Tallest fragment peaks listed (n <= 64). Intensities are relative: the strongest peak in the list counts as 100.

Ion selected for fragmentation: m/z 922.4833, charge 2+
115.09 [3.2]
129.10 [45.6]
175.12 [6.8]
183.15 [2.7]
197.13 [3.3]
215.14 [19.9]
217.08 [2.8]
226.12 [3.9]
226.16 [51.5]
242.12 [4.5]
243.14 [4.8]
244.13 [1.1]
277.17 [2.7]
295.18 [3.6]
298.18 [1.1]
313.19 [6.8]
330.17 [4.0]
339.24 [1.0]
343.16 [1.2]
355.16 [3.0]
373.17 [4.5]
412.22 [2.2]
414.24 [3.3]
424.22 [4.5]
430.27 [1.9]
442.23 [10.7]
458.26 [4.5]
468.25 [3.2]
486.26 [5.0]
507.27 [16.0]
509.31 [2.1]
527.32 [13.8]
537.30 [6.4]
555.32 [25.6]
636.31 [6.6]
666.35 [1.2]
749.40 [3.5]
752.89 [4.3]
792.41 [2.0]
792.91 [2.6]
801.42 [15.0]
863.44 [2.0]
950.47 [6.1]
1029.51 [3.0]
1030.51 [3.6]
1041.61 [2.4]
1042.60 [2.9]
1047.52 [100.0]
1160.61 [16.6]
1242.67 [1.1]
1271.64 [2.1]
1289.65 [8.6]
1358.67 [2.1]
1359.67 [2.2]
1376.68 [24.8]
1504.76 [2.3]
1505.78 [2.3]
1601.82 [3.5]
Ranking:
* EIPKSELPSNIEGGAFR	99%
PTMs: none; Precursor error: +2.4 ppm; Cleavages seen: 12 of 16; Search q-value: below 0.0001; Organism: Neurospora crassa; Neutral mass: 1842.952 Da; Order taken from the database: E1-I2, G13-F16
Fragment annotation:
1047.52  y10
226.16  internal PK
555.32  b5
1376.68  y13
215.14  a2
1160.61  y11
507.27  y5
801.42  y15^2
527.32  a5
442.23  internal PKSE
1289.65  y12
175.12  y1
313.19  internal PKS
636.31  y6
537.30  b5-H2O
950.47  y9
243.14  b2
458.26  internal KSEL
752.89  y14^2
330.17  internal SEL
295.18  internal PKS-H2O
1030.51  y10-H2O isotope
749.40  y7
1601.82  y15
1029.51  y10-H2O
217.08  internal SE
792.91  y15-NH3^2
1359.67  y13-NH3
412.22  internal LPSN
1358.67  y13-H2O
1271.64  y12-H2O
792.41  y15-H2O^2
863.44  y8
666.35  b6-H2O
298.18  internal LPS
339.24  internal IPK

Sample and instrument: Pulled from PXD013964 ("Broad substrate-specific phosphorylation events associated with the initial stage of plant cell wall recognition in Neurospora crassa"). Biological source: Neurospora crassa. Sample details: strain: FGSC 2489; genotype: wild type; medium: Vogel's salts, pre-grown on 2% sucrose; treatment: cellobiose; dose: 0.5%; time: 2 minute. Peptides were produced with trypsin as the protease. Instrument: Q Exactive.